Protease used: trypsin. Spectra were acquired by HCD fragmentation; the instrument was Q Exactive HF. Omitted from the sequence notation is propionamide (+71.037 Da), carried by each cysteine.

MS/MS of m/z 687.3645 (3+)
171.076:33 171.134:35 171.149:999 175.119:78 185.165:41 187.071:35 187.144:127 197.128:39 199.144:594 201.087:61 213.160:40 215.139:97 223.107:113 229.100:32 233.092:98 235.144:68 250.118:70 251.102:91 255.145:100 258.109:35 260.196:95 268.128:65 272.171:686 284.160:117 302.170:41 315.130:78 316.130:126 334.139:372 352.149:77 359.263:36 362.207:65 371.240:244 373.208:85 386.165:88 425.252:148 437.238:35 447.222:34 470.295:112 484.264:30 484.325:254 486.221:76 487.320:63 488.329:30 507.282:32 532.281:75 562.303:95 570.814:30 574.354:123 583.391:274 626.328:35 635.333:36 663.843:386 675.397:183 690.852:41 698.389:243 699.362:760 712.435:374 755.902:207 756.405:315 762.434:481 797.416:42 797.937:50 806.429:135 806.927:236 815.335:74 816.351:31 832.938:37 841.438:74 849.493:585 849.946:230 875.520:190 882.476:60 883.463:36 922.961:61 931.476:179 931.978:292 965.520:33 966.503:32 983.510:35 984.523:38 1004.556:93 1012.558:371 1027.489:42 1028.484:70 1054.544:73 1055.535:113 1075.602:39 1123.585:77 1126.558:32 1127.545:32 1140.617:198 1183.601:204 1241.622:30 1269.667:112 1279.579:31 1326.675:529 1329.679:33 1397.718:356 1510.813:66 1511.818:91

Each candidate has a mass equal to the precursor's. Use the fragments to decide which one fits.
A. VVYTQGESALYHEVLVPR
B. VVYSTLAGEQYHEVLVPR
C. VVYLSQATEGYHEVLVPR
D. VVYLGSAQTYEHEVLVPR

Option B. Matching the b and y ions to the spectrum gives 13 for A, 24 for B, 13 for C and 12 for D.

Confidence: very strong
Fragment matches:
171.149	a2+
175.119	y1+
185.165	int(VL-CO)
187.071	int(GE)
187.144	int(TL-CO)
197.128	int(VP)
199.144	b2+
213.160	int(VL)
215.139	int(TL)
223.107	int(YS-CO)
233.092	int(YS-H2O)
251.102	int(YS)
255.145	y2-NH3+
258.109	int(EQ)
272.171	y2+
284.160	int(STL-H2O)
302.170	int(STL)
315.130	int(GEQ)
334.139	int(YST-H2O)
352.149	int(YST)
362.207	b3+
371.240	y3+
373.208	int(STLA)
386.165	int(AGEQ)
425.252	y7++
484.325	y4+
532.281	b5-H2O+
562.303	y9-NH3++
570.814	y9++
583.391	y5+
626.328	y10-H2O++
635.333	y10++
663.843	y11++
690.852	y12-NH3++
699.362	y12++
712.435	y6+
755.902	y13++
756.405	y13++ iso1
797.416	y14-H2O++
806.429	y14++
806.927	y14++ iso1
841.438	y15-NH3++
849.493	y7+
849.946	y15++
922.961	y16-NH3++
931.476	y16++
931.978	y16++ iso1
1012.558	y8+
1123.585	y9-NH3+
1140.617	y9+
1269.667	y10+
1326.675	y11+
1397.718	y12+
1510.813	y13+
1511.818	y13+ iso1
Probably mixed in: KVLEPMPSTAEISTSGAVLK (3+, m/z 686.71): y2+ 260.196, y3+ 359.263, b4+ 470.295, y6+ 574.354, b6+ 698.389, y8+ 762.434, y9+ 875.520, b8+ 882.476, y10+ 1004.556, y11+ 1075.602, b11+ 1183.601